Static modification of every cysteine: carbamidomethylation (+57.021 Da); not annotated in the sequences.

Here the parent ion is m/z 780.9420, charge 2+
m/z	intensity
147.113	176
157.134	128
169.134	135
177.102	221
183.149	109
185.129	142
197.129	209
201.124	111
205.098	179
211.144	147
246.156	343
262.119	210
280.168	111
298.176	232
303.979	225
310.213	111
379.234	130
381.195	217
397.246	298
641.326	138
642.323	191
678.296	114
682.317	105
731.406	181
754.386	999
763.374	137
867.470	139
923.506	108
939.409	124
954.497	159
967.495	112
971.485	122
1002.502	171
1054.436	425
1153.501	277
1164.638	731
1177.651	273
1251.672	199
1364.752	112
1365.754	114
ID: VPLSPLSLPAGPADAR (prob. 0.99)
Mods: none
Calculated mass: 1559.8671 Da
Cleavages seen: 8 of 15
Observed mass: 1559.869 Da
Residues whose order the peaks leave open: P5-L6, P9-D14, A15-R16
Fragment ions:
a2: 169.134
internal-PL-CO: 183.149
b2: 197.129
internal-LS: 201.124
internal-PL: 211.144
y2: 246.156
internal-PLS-H2O: 280.168
internal-PLS: 298.176
b3: 310.213
b4-H2O: 379.234
b4: 397.246
y15²⁺: 731.406
y8: 754.386
y9: 867.470
y10: 954.497
y12: 1164.638
y13: 1251.672
y14: 1364.752
y14+i: 1365.754

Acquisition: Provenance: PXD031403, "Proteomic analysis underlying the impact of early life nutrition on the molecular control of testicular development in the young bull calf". Species: Bos taurus. The sample: material: testes parenchyma. Digest: trypsin. The measurements used Q Exactive as the mass spectrometer and HCD for fragmentation.